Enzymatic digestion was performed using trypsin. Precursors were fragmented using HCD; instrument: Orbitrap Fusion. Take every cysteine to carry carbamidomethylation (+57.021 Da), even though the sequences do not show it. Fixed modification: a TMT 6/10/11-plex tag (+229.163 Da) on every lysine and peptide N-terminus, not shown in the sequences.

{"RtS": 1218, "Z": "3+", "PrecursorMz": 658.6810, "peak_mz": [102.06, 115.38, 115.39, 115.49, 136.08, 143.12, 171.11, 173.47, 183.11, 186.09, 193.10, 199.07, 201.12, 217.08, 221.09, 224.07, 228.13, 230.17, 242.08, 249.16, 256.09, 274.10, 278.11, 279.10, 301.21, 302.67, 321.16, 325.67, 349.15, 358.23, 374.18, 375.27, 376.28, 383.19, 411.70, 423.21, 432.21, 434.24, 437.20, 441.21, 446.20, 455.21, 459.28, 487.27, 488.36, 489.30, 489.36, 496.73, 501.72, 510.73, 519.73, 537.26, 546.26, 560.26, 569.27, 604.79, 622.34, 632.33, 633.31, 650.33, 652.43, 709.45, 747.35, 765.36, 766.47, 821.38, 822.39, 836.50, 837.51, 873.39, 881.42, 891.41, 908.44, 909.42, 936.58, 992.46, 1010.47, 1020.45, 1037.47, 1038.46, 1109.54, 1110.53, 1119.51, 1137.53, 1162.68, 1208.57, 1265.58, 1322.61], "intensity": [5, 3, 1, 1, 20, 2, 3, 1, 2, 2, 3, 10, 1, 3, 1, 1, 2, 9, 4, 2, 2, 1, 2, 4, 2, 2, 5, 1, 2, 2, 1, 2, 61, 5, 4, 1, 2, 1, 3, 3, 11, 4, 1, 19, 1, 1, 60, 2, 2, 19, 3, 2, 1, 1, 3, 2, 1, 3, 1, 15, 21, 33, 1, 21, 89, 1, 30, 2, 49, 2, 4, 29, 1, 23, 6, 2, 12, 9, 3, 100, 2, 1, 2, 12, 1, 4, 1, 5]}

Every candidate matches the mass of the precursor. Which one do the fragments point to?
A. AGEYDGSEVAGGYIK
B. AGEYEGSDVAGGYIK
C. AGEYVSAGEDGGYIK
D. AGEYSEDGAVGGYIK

Selected: A, AGEYDGSEVAGGYIK. Matched b and y ions: 18 for A, 16 for B, 12 for C and 14 for D.

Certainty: 0.99
Peak annotations: y1 (376.28), y2 (489.36), y3 (652.43), y4 (709.45), y5 (766.47), y6 (837.51), y7 (936.58), b1 (301.21), b2 (358.23), b3 (487.27), b4 (650.33), b5 (765.36), b6 (822.39), b7 (909.42), b8 (1038.46), b9 (1137.53), b10 (1208.57), b12 (1322.61), b4-H2O (632.33), b5-H2O (747.35), b7-H2O (891.41), b8-H2O (1020.45), b9-H2O (1119.51), a3 (459.28), a4 (622.34), a7 (881.42), a8 (1010.47), a9 (1109.54), VA-CO internal (143.12), VA internal (171.11), AGG internal (186.09), GY-CO internal (193.10), SE-H2O internal (199.07), SE internal (217.08), GY internal (221.09), VAG internal (228.13), GSE-H2O internal (256.09), GSE internal (274.10), GGY internal (278.11), YD internal (279.10), AGGY internal (349.15), imm. E (102.06), imm. Y (136.08), tag ion (230.17)